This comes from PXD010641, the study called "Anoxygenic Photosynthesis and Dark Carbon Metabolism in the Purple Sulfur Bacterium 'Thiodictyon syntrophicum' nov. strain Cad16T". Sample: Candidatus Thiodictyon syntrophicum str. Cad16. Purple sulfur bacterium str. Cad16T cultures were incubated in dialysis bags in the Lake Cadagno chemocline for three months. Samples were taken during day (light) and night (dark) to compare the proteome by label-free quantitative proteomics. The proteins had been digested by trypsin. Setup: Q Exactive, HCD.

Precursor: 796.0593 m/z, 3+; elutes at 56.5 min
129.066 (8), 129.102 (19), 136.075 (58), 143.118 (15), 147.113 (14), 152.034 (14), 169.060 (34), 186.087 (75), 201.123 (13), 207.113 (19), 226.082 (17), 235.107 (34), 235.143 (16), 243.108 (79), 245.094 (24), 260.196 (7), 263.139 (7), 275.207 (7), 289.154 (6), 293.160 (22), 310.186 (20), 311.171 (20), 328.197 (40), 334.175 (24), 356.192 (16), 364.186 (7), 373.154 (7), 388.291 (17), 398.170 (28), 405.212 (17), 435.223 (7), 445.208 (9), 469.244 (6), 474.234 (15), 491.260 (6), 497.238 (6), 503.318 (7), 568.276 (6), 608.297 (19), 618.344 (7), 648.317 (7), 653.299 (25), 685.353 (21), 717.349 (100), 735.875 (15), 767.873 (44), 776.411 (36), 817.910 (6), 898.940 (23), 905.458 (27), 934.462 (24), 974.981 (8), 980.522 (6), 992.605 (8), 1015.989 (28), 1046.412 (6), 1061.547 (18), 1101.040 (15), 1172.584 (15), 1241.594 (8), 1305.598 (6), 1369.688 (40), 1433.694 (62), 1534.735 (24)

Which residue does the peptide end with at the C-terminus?
That is lysine (K).

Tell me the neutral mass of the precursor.
That works out to 2385.156 Da: (m/z − 1.00728) × 3.

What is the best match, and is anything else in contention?
1) GQGIYAYVTPM(ox)QGVEGTDDLKK (0.99)

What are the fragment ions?
717.349 = y13++, 243.108 = b3+, 186.087 = b2+, 1433.694 = y13+, 136.075 = immonium Y, 767.873 = y14++, 1369.688 = y13-CH4SO+, 328.197 = a4+, 776.411 = y7+, 235.107 = internal-YA, 169.060 = b2-NH3+, 1015.989 = y18++, 398.170 = internal-YAY, 905.458 = y8+, 934.462 = y17++, 245.094 = internal-PM(ox), 334.175 = internal-GIY, 1534.735 = y14+, 898.940 = y16++, 685.353 = y13-CH4SO++, 129.102 = y1-H2O+, 207.113 = internal-YA-CO, 1061.547 = y10+, 226.082 = b3-NH3+, 388.291 = y3+, 405.212 = internal-GIYA, 356.192 = b4+, 235.143 = internal-YV-CO, 1172.584 = y11-NH3+, 735.875 = y14-CH4SO++, 1101.040 = y20++, 147.113 = y1+, 201.123 = internal-VT, 445.208 = internal-VTPM(ox), 435.223 = internal-AYVT, 263.139 = internal-YV, 373.154 = internal-PM(ox)Q, 618.344 = y5+, 275.207 = y2+, 503.318 = y4+, 364.186 = internal-YVT, 497.238 = internal-YAYV

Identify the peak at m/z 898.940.
Ion y16++ is the peak at m/z 898.940: the last 16 residues (YVTPMQGVEGTDDLKK), charge 2+.

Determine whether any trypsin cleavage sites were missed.
It contains 1, located after K21.

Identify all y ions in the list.
y1, y2, y3, y4, y5, y7, y8, y10, y13, y14, y16, y17, y18 and y20.

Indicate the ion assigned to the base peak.
m/z 717.349 represents y13++, namely the last 13 residues (PMQGVEGTDDLKK), charge 2+.